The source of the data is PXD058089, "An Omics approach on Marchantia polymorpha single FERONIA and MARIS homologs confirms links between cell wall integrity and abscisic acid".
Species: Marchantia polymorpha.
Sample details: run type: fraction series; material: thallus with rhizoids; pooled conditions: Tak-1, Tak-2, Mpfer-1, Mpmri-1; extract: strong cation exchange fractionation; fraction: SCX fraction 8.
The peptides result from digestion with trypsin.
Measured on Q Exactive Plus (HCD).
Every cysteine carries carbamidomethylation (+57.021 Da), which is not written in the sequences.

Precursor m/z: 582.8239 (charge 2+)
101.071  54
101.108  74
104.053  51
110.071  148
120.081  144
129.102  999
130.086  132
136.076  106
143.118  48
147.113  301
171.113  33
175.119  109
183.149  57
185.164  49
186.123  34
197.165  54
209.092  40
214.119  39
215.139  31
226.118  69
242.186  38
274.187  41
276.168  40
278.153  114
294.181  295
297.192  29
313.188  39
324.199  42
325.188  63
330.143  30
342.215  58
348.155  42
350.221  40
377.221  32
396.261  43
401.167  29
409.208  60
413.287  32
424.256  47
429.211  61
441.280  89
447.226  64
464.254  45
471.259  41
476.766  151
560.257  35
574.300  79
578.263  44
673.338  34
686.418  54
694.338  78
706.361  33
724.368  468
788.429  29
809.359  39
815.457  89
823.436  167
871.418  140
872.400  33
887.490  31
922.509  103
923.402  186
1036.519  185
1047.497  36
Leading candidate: KNVVPYSVMK
Assignment confidence: almost certain
PTMs: none | Theoretical neutral mass: 1163.6373 Da | Mass error: -3.4 ppm | Intensity explained: 55% | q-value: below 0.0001 | From protein: Fe2OG dioxygenase domain-containing protein (AXG93_4689s1130, A0A176WKE4) | Residues: 16-25 | Organism: Marchantia polymorpha | Neutral mass: 1163.633 Da | Stretches of unproven order: K1-N2, P5-Y6
Fragment ions:
y1 +K	147.11
y2 +M	278.15
y3 +V	377.22
y4 +S	464.25
y6 +PY	724.37
y7 +V	823.44
y8 +V	922.51
b3 +KNV	342.22
b4 +V	441.28
b7 +PYS	788.43
b8 +V	887.49
y1-H2O	129.10
y1-NH3	130.09
y4-NH3	447.23
y6-H2O	706.36
b2-NH3	226.12
b3-H2O	324.20
b3-NH3	325.19
b4-NH3	424.26
a1	101.11
a4	413.29
int NVV	313.19
int PYS-H2O	330.14
int PYS	348.16
int PYSVM	578.26
imm M	104.05
imm Y	136.08
Another precursor seems to contribute: KINDLGDDFK (2+, m/z 582.80): b2 242.19, y2 294.18, y3 409.21, b4 471.26, y6 694.34, b8 871.42